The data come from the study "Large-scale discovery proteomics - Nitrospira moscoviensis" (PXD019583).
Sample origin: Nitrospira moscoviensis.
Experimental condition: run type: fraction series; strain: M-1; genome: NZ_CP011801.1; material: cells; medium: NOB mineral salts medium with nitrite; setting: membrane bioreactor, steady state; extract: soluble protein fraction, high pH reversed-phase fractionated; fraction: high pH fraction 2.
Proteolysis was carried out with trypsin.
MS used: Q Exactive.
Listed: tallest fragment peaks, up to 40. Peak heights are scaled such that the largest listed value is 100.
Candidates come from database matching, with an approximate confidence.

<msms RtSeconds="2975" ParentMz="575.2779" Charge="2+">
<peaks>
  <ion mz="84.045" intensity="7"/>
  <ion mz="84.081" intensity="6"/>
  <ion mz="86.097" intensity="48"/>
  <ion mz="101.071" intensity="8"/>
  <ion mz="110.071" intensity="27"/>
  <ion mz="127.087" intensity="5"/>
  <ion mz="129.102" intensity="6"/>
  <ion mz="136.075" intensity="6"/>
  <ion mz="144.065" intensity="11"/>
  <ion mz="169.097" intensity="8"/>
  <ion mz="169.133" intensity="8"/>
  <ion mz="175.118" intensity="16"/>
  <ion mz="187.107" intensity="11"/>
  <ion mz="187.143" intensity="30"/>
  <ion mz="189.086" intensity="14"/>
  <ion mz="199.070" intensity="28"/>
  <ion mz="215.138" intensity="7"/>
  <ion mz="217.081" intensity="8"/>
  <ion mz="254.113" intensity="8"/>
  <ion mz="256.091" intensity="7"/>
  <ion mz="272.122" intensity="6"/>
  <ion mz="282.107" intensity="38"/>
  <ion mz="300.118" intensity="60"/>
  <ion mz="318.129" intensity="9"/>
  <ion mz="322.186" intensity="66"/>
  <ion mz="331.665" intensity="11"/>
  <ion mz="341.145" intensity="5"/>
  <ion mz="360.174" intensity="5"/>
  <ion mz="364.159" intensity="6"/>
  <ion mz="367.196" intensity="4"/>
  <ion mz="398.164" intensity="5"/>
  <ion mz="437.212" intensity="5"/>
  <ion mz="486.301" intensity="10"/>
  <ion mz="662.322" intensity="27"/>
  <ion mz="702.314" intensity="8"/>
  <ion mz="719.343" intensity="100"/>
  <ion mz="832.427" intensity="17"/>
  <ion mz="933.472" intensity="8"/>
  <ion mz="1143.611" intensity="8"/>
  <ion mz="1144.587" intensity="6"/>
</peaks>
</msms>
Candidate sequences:
- DTTIGPQDFR, probability 99%
Calculated mass: 1148.5462 Da | Explained intensity: 73% | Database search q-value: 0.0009 | Observed mass: 1148.541 Da | Order taken from the database: D1-T2, P6-Q7
Peaks accounted for: 175.118 = y1 | 322.186 = y2 | 437.212 = y3 | 662.322 = y5 | 331.665 = y5++ | 719.343 = y6 | 360.174 = y6++ | 832.427 = y7 | 933.472 = y8 | 217.081 = b2 | 318.129 = b3 | 702.314 = y6-NH3 | 199.070 = b2-H2O | 300.118 = b3-H2O | 189.086 = a2 | 187.143 = int(TI-CO) | 215.138 = int(TI) | 341.145 = int(PQD) | 398.164 = int(GPQD) | 84.045 = imm. Q-NH3 | 86.097 = imm. L/I | 101.071 = imm. Q